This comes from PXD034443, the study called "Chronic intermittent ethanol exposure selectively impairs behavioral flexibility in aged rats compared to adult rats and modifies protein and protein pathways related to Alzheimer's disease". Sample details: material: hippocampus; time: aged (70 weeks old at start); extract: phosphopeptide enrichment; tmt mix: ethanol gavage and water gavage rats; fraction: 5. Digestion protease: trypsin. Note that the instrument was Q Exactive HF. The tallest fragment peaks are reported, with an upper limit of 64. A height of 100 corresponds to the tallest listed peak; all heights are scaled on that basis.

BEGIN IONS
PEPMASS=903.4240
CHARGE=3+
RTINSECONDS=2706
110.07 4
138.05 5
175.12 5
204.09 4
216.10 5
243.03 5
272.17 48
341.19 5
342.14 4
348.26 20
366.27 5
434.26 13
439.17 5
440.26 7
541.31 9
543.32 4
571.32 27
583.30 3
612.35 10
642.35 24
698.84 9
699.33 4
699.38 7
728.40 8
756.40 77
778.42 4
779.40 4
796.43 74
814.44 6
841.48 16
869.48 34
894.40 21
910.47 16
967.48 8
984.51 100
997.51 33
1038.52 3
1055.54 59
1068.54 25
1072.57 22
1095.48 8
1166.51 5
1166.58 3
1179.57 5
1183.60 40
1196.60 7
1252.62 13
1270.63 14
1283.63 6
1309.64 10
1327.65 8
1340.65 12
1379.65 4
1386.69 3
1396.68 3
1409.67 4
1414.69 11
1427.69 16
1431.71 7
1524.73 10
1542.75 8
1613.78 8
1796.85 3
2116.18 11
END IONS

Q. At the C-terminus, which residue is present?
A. Arginine, symbol R.

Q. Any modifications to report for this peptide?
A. Yes. Modification(s): a TMTpro tag on the N-terminus and phosphorylation on S21.

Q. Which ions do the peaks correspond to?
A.
175.12 y1 +R
272.17 y2 +P
439.17 y3 +S[Phospho]
894.40 y8
1095.48 y10 +SN
1166.51 y11 +A
434.26 b1 +[TMTpro]-E
571.32 b2 +H
642.35 b3 +A
756.40 b4 +N
869.48 b5 +I
984.51 b6 +D
1055.54 b7 +A
1183.60 b8 +Q
1270.63 b9 +S
1327.65 b10 +G
1414.69 b11 +S
1542.75 b12 +Q
1613.78 b13 +A
341.19 y3-H3PO4
440.26 y4-H3PO4
541.31 y5-H3PO4
612.35 y6-H3PO4
699.38 y7-H3PO4
796.43 y8-H3PO4
910.47 y9-H3PO4
997.51 y10-H3PO4
1068.54 y11-H3PO4
1196.60 y12-H3PO4
1283.63 y13-H3PO4
1340.65 y14-H3PO4
1427.69 y15-H3PO4
967.48 b6-NH3
1038.52 b7-NH3
1166.58 b8-NH3
583.30 b8-H2O++
1252.62 b9-H2O
1309.64 b10-H2O
1396.68 b11-H2O
698.84 b11-H2O++
699.33 b11-NH3++
1524.73 b12-H2O
1796.85 b15-H2O
543.32 a2
728.40 a4
841.48 a5
1386.69 a11
216.10 int. QS
110.07 Imm-H

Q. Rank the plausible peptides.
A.
#1 [TMTpro]-EHANIDAQSGSQASNPSATVS[Phospho]PR (99%)